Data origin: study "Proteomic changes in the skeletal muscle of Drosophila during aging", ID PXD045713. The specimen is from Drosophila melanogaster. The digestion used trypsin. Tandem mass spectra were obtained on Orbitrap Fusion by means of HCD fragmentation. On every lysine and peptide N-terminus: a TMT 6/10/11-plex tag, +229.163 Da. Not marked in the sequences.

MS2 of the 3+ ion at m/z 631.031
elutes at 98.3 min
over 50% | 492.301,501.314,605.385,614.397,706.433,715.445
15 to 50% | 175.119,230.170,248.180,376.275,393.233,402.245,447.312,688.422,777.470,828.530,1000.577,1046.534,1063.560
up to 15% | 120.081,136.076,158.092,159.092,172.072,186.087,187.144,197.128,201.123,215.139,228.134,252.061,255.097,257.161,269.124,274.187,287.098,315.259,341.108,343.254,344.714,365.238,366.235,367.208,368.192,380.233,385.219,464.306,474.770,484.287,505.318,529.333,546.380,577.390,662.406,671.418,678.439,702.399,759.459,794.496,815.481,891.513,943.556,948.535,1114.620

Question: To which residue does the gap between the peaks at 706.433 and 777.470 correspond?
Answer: Between the peaks lies a gap of 71.037, matching alanine (A), for which the residue mass is 71.037.

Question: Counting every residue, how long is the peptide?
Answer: Residues: 15.

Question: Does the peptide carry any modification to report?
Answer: No modification to report.

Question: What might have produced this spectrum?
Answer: YVLTANGDLTIVQVR
Estimated confidence: secure
Runners-up: none

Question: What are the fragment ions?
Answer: 715.445 y_6 | 501.314 y_4 | 605.385 b_3 | 492.301 b_2 | 706.433 b_4 | 614.397 y_5 | 1063.560 b_8 | 688.422 b_4-H2O | 828.530 y_7 | 393.233 b_1 | 777.470 b_5 | 230.170 intact tag | 1046.534 b_8-NH3 | 175.119 y_1 | 402.245 y_3 | 1000.577 y_9 | 943.556 y_8 | 187.144 int LT-CO | 215.139 int LT | 759.459 b_5-H2O | 228.134 int VQ | 891.513 b_6 | 257.161 y_2-NH3 | 464.306 a_2 | 172.072 int NG | 287.098 int NGD | 1114.620 y_10 | 274.187 y_2 | 385.219 y_3-NH3 | 197.128 int LT-H2O | 158.092 y_1-NH3 | 365.238 a_1 | 186.087 int AN | 577.390 a_3 | 136.076 immonium Y | 484.287 y_4-NH3 | 948.535 b_7 | 678.439 a_4

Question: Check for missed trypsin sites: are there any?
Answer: None were missed.